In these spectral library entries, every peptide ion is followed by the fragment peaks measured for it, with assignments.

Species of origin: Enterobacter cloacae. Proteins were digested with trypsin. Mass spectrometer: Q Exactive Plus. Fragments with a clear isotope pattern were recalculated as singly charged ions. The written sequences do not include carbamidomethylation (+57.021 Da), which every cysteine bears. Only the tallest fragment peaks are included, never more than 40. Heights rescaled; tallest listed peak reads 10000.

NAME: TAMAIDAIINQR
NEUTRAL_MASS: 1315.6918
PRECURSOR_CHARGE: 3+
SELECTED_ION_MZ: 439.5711
Ion m/z | intensity | label
---: | ---: | ---:
530.305 | 10000 | y4
417.221 | 5117 | y3
120.081 | 3435 | 
616.369 | 2384 | 
175.119 | 2275 | y1
233.165 | 2029 | 
763.436 | 1827 | 
145.098 | 1442 | a2
643.389 | 1355 | y5
518.310 | 1333 | 
714.430 | 1281 | y6
400.195 | 1254 | y3-NH3
143.118 | 1205 | 
173.092 | 1181 | b2
304.132 | 1180 | b3
1145.483 | 1174 | 
956.555 | 1118 | 
299.150 | 1091 | 
375.170 | 901 | b4
327.145 | 897 | 
829.450 | 861 | y7
104.053 | 760 | immonium M
376.188 | 726 | 
455.226 | 726 | 
229.119 | 703 | int ID
275.172 | 684 | 
203.085 | 664 | int AM
641.378 | 650 | 
101.072 | 647 | immonium Q
603.283 | 642 | b6
303.177 | 638 | y2
258.145 | 628 | 
561.236 | 622 | 
286.152 | 615 | y2-NH3
157.134 | 580 | 
501.342 | 540 | 
197.129 | 512 | 
129.103 | 507 | 
488.260 | 491 | b5
175.091 | 471 | int AM-CO
Estimated probability: 0.99